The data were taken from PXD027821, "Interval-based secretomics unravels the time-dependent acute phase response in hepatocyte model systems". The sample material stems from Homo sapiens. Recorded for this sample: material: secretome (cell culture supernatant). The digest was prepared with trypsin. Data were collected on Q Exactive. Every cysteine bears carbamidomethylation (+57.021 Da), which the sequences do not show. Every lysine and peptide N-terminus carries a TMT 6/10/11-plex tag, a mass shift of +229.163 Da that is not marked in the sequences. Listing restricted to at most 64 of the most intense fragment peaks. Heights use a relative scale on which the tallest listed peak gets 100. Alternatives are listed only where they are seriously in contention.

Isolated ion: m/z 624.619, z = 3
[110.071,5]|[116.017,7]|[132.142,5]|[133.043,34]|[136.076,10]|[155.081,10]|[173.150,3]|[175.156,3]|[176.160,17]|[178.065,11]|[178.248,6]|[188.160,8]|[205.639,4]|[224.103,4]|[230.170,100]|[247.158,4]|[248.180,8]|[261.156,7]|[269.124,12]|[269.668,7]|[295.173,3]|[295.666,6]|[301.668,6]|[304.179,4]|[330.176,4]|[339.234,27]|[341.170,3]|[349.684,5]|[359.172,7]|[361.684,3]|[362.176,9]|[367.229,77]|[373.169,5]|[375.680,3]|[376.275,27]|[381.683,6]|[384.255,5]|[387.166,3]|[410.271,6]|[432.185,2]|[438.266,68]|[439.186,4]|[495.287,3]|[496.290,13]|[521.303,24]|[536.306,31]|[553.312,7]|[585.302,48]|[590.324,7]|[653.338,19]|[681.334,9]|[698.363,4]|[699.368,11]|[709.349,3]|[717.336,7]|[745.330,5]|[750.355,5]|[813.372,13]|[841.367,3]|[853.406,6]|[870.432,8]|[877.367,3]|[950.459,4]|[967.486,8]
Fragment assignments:
y1+ 376.275
y2+ 536.306
y3+ 699.368
y5+ 870.432
y6+ 967.486
b1+ 367.229
b2+ 438.266
b3+ 585.302
b4+ 745.330
b4++ 373.169
y5-NH3+ 853.406
y6-NH3+ 950.459
b3-CH4SO+ 521.303
b4-CH4SO+ 681.334
b5-CH4SO+ 841.367
a1+ 339.234
a2+ 410.271
a4+ 717.336
int(PG) 155.081
int(PGN) 269.124
int(PGNY) 432.185
immonium H 110.071
immonium C(cam) 133.043
immonium Y 136.076
whole tag 230.170
Ranked matches:
#1 HAM[Oxidation]CCPGNYCK, secure
Modifications: oxidation on M3
Molecular formula: C71[13C]8H124N20[15N]2O22S4
Calculated mass: 1870.8352 Da
Matched intensity: 70%
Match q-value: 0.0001
Organism: Homo sapiens